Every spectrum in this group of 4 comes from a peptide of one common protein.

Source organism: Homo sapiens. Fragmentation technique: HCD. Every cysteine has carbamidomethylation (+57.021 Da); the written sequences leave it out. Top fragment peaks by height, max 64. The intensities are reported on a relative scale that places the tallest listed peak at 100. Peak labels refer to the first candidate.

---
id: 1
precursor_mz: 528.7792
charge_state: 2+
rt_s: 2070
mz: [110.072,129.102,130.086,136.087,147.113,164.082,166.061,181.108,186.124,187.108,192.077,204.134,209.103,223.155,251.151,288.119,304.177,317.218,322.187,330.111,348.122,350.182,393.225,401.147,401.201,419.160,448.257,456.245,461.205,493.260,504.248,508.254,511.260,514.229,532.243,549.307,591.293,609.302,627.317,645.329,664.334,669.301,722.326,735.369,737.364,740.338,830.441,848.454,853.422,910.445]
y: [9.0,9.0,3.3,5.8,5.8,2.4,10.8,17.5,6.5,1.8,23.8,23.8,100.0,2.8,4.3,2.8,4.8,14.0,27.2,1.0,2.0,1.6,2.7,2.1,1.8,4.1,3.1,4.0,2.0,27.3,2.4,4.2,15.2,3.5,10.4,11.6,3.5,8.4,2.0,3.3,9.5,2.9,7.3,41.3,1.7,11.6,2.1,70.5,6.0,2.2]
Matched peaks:
- 147.113: y1
- 204.134: y2
- 317.218: y3
- 448.257: y4
- 549.307: y5
- 664.334: y6
- 735.369: y7
- 848.454: y8
- 493.260: y9++
- 209.103: b2
- 322.187: b3
- 393.225: b4
- 508.254: b5
- 609.302: b6
- 740.338: b7
- 853.422: b8
- 910.445: b9
- 129.102: y1-H2O
- 130.086: y1-NH3
- 186.124: y2-H2O
- 187.108: y2-NH3
- 830.441: y8-H2O
- 304.177: b3-H2O
- 591.293: b6-H2O
- 722.326: b7-H2O
- 181.108: a2
- 223.155: HL-CO internal
- 251.151: HL internal
- 288.119: ADT internal
- 330.111: DTM-H2O internal
- 348.122: DTM internal
- 401.201: LADT internal
- 419.160: ADTM internal
- 461.205: DTMI internal
- 110.072: imm(H)
Rank 1: AHLADTMIGK
Estimated confidence: 99%

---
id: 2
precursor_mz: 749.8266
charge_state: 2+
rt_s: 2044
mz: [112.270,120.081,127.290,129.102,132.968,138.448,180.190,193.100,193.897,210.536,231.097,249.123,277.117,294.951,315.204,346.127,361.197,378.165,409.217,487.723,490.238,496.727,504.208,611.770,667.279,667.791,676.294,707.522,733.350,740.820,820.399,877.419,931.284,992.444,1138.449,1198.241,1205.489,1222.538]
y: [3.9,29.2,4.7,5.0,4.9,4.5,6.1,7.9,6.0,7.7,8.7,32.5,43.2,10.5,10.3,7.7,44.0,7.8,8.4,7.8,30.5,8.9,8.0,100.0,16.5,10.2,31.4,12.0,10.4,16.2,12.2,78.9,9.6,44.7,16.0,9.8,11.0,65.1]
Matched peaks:
- 361.197: y2
- 490.238: y3
- 733.350: y5
- 820.399: y6
- 877.419: y7
- 992.444: y8
- 496.727: y8++
- 1222.538: y10
- 611.770: y10++
- 676.294: y11++
- 277.117: b2
- 378.165: b3
- 1138.449: b10
- 487.723: y8-H2O++
- 1205.489: y10-NH3
- 667.279: y11-H2O++
- 667.791: y11-NH3++
- 249.123: a2
- 740.820: precursor-H2O++
- 231.097: ET internal
- 346.127: TED internal
- 120.081: imm(F)
Rank 1: FETEDGSKDEWR
Estimated confidence: 99%

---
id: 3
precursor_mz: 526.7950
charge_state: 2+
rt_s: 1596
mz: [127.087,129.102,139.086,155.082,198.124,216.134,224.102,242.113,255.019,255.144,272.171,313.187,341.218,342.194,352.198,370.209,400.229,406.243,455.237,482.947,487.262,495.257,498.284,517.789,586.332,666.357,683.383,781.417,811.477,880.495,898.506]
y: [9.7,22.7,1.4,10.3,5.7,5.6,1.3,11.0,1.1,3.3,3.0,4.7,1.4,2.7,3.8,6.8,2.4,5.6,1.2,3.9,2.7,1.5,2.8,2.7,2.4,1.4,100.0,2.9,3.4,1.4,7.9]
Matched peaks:
- 272.171: y2
- 400.229: y3
- 487.262: y4
- 586.332: y5
- 683.383: y6
- 342.194: y6++
- 811.477: y7
- 406.243: y7++
- 898.506: y8
- 498.284: y9++
- 155.082: b2
- 242.113: b3
- 370.209: b4
- 781.417: b8
- 255.144: y2-NH3
- 666.357: y6-NH3
- 880.495: y8-H2O
- 224.102: b3-H2O
- 352.198: b4-H2O
- 127.087: a2
- 517.789: precursor-H2O++
- 198.124: SK-H2O internal
- 216.134: SK internal
- 313.187: PSK internal
Rank 1: GPSKPVSQPR
Estimated confidence: 99%

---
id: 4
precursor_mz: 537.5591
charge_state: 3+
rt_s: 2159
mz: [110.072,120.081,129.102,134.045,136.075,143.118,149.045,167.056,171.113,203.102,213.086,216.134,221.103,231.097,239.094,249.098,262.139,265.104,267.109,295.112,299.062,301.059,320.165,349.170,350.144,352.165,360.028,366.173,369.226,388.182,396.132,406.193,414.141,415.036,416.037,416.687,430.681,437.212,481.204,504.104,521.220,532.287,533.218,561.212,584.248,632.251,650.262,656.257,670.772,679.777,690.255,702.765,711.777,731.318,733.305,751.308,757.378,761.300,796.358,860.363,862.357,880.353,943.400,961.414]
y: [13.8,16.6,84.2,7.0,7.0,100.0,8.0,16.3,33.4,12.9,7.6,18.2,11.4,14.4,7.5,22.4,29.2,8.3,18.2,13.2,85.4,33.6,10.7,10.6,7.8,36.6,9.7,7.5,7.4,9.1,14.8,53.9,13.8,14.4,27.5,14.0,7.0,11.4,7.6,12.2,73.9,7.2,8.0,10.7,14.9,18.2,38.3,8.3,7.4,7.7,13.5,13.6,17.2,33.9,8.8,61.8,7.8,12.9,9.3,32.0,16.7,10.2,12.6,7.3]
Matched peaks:
- 134.045: y1
- 262.139: y2
- 349.170: y3
- 406.193: y4
- 521.220: y5
- 650.262: y6
- 751.308: y7
- 880.353: y8
- 656.257: y11++
- 171.113: b2
- 437.212: b4
- 584.248: b5
- 731.318: b6
- 860.363: b7
- 430.681: b7++
- 961.414: b8
- 481.204: b8++
- 388.182: y4-H2O
- 632.251: y6-H2O
- 733.305: y7-H2O
- 711.777: y12-H2O++
- 796.358: b7-CH4SO
- 943.400: b8-H2O
- 143.118: a2
- 203.102: ET-CO internal
- 213.086: ET-H2O internal
- 216.134: SK internal
- 231.097: ET internal
- 249.098: EH-H2O internal
- 267.109: EH internal
- 295.112: M(+15.99)F internal
- 396.132: EHM(+15.99)-H2O internal
- 414.141: EHM(+15.99) internal
- 561.212: EHM(+15.99)F internal
- 110.072: imm(H)
- 120.081: imm(F)
Rank 1: AVEHM(+15.99)FETEDGSKD
Estimated confidence: 99%

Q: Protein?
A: Spindlin-1 (SPIN1, Q9Y657).

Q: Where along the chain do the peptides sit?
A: GPSKPVSQPR (41-50), AHLADTMIGK (126-135), AVEHMFETEDGSKD (136-149), FETEDGSKDEWR (141-152).

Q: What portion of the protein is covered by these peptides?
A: 37 of 262 residues, which is 14%.